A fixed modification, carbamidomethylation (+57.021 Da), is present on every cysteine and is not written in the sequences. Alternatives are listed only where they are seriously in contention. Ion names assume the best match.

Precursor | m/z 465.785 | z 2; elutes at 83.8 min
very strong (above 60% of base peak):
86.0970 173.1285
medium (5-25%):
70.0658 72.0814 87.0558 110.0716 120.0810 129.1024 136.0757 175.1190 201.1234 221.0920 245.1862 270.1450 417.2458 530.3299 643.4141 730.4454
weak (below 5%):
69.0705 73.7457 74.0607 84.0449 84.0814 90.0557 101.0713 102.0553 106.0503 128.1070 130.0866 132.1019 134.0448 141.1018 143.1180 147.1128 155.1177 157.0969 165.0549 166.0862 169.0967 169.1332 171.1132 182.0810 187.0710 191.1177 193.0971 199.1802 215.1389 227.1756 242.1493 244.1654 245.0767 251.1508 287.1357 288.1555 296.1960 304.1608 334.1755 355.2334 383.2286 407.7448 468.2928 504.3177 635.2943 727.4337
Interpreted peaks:
imm(E-H2O)	84.0449
imm(L/I)	86.0970
imm(E)	102.0553
a2	173.1285
y1	175.1190
internal IL-CO	199.1802
b2	201.1234
internal IL	227.1756
b3-H2O	270.1450
y2-NH3	287.1357
b3	288.1555
y2	304.1608
b4-H2O	383.2286
y3	417.2458
y4	530.3299
y5	643.4141
y6	730.4454
Possible peptides:
  SLSILLER: 99%
Modified residues: none | Chemical formula: C41H75N11O13 | Calculated mass: 929.5546 Da | Share of listed intensity explained: 58% | Cleavages seen: 6 of 7 | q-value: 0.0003 | Protein match: SAFB-like transcription modulator (NEMVEDRAFT_v1g244062, A7SAZ9) | Order not shown by the fragments: S1-L2

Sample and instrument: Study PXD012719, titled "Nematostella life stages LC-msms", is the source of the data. Taxon: Nematostella vectensis. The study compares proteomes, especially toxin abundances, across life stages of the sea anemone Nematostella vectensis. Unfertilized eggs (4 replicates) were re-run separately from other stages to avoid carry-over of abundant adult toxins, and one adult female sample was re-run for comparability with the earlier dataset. Proteins were proteolysed with trypsin. The measurements used Q Exactive as the mass spectrometer and HCD for fragmentation.